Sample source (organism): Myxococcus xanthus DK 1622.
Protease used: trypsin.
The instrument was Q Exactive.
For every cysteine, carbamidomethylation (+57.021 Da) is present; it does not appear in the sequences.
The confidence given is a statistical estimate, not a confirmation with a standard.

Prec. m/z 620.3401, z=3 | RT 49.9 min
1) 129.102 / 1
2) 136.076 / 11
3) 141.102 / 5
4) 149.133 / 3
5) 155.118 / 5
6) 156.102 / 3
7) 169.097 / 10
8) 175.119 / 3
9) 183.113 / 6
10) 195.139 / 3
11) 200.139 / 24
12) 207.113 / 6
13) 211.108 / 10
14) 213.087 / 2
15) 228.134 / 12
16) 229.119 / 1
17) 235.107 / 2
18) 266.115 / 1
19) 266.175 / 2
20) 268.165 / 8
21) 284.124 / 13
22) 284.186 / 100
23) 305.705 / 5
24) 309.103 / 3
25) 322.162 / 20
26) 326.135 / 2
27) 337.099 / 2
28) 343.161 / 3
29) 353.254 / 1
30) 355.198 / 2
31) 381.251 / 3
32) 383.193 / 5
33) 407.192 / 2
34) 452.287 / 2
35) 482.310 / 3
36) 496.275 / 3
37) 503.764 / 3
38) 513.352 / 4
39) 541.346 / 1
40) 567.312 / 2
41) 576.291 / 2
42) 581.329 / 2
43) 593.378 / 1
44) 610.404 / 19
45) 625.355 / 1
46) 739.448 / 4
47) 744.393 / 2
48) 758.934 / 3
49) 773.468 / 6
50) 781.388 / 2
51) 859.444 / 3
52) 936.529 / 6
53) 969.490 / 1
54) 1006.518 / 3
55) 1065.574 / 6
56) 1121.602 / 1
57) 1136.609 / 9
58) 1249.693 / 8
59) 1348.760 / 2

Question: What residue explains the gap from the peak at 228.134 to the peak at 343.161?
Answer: The gap equals 115.027 and corresponds to aspartate (D), which has a residue mass of 115.027.

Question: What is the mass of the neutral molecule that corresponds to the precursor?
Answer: Multiplying (m/z − 1.00728) by 3 gives a neutral mass of 1857.998 Da.

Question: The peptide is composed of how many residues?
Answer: A total of 16 residues.

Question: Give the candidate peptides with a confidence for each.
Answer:
- NLDPAVLAEYYPPLRK (confidence 0.99)

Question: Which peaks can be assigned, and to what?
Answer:
129.102,y(1)-H2O
136.076,immonium Y
200.139,a(2)
211.108,b(2)-NH3
228.134,b(2)
268.165,int PAV
284.124,int DPA
305.705,y(5)^2
326.135,b(3)-NH3
343.161,b(3)
381.251,int PAVL
383.193,int DPAV
452.287,int PAVLA
513.352,y(4)
581.329,int PAVLAE
593.378,y(5)-NH3
610.404,y(5)
625.355,y(10)^2
758.934,y(13)^2
773.468,y(6)
936.529,y(7)
1065.574,y(8)
1136.609,y(9)
1249.693,y(10)
1348.760,y(11)

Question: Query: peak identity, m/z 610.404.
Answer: That's y(5) at m/z 610.404, in other words the last 5 residues (PPLRK), charge 1+.